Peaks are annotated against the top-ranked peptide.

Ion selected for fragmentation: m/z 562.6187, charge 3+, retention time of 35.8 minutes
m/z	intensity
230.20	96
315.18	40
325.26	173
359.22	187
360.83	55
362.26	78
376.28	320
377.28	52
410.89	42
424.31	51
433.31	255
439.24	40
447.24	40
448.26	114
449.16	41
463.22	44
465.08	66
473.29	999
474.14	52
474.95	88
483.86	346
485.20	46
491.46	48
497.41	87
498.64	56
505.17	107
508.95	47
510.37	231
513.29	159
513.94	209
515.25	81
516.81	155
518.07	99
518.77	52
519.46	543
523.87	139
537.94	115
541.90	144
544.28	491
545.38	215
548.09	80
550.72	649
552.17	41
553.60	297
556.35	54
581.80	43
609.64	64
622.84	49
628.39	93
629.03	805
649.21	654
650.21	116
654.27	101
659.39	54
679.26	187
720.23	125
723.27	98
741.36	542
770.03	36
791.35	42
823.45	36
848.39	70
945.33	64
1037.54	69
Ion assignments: 552.17 (y4), 649.21 (y5), 325.26 (y5²⁺), 720.23 (y6), 360.83 (y6²⁺), 791.35 (y7), 848.39 (y8), 945.33 (y9), 473.29 (y9²⁺), 516.81 (y10²⁺), 359.22 (b1), 654.27 (b4), 741.36 (b5), 448.26 (b7²⁺), 483.86 (b8²⁺), 1037.54 (b9), 519.46 (b9²⁺), 424.31 (y9-H3PO4²⁺), 723.27 (b5-H2O), 474.95 (b8-H2O²⁺), 510.37 (b9-H2O²⁺), 650.21 (y5+i)
First choice: (+229.16)-EPPTSPGAAPS(+79.97)PLR
Estimated confidence: firm
Monoisotopic mass: 1684.8388 Da; Error: -2.7 ppm; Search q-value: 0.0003; Protein: T-box transcription factor TBX2 (TBX2, Q13207); Position in protein: 332-345; Species: Homo sapiens; Measured neutral mass: 1684.834 Da

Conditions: Sample organism: Homo sapiens. The peptides result from digestion with trypsin. Tandem mass spectra were obtained on Orbitrap Fusion Lumos by means of CID fragmentation. Fragment tolerance: 0.5 m/z.